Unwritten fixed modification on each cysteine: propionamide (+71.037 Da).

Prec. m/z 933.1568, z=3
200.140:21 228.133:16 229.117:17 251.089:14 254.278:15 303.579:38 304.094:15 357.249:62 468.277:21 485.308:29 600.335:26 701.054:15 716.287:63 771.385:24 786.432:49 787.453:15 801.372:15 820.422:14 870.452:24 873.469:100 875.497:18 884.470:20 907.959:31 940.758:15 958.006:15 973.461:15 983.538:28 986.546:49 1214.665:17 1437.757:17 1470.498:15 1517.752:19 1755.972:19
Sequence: NLSDLIDLVPSLCEDLLSSVDQPLK (prob. 0.99)
Mods: only the fixed ones
Molecular formula: C122H205N29O43S
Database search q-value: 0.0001
Precursor neutral mass: 2796.449 Da
Residues whose order the peaks leave open: N1-L2, S3-D7, P10-L12, C13-E14, D15-L16, S19-V20, P23-K25
Fragment annotation: 873.47 is y8+; 716.29 is PSLCED internal; 357.25 is y3+; 786.43 is y7+; 986.55 is y9+; 907.96 is y16++; 485.31 is y4+; 983.54 is b9+; 600.34 is y5+; 771.39 is b7+; 468.28 is y4-NH3+; 200.14 is a2+; 884.47 is b8+; 1517.75 is y13+; 229.12 is DL internal; 1214.67 is y11+; 228.13 is b2+; 304.09 is CE internal

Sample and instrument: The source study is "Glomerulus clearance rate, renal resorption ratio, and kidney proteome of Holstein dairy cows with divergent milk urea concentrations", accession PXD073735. Sample organism: Bos taurus. Experimental condition: strain: German Holstein; material: kidney cortex and medulla; medium: total mixed ration, 15% crude protein. Enzymatic digestion was performed using trypsin. Acquisition was done on Q Exactive HF.